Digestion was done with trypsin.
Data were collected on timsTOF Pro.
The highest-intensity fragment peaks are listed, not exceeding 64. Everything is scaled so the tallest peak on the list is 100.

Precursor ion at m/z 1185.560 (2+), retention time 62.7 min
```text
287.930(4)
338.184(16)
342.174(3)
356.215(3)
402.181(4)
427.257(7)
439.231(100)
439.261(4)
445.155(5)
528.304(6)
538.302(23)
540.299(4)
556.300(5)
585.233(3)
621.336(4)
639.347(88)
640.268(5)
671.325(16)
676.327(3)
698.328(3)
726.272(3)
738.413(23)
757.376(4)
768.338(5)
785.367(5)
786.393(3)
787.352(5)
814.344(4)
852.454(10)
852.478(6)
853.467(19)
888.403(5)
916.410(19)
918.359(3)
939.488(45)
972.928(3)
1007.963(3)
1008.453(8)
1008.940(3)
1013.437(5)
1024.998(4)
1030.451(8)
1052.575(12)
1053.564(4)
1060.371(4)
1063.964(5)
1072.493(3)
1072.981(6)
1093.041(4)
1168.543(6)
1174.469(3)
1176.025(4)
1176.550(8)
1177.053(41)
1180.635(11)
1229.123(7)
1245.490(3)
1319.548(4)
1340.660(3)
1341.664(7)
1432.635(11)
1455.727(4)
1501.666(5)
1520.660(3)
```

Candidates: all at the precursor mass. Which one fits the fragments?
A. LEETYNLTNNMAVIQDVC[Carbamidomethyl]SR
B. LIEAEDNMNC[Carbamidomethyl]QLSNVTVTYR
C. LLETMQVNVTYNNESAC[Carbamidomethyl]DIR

Option B: LIEAEDNMNC[Carbamidomethyl]QLSNVTVTYR. Matched b and y ions stand at 0 for A, 19 for B and 3 for C.

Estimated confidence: high
Labelled peaks: 338.184 -> y2, 439.231 -> y3, 538.302 -> y4, 639.347 -> y5, 738.413 -> y6, 852.454 -> y7, 939.488 -> y8, 1052.575 -> y9, 1180.635 -> y10, 1340.660 -> y11, 1007.963 -> y17^2, 1072.493 -> y18^2, 356.215 -> b3, 427.257 -> b4, 556.300 -> b5, 671.325 -> b6, 785.367 -> b7, 916.410 -> b8, 1030.451 -> b9, 621.336 -> y5-18, 1063.964 -> y18-17^2, 768.338 -> b7-17, 1013.437 -> b9-17, 528.304 -> a5, 757.376 -> a7, 1176.550 -> prec-18^2, 1177.053 -> prec-17^2, 402.181 -> C[Carbamidomethyl]QL internal, 445.155 -> EAED internal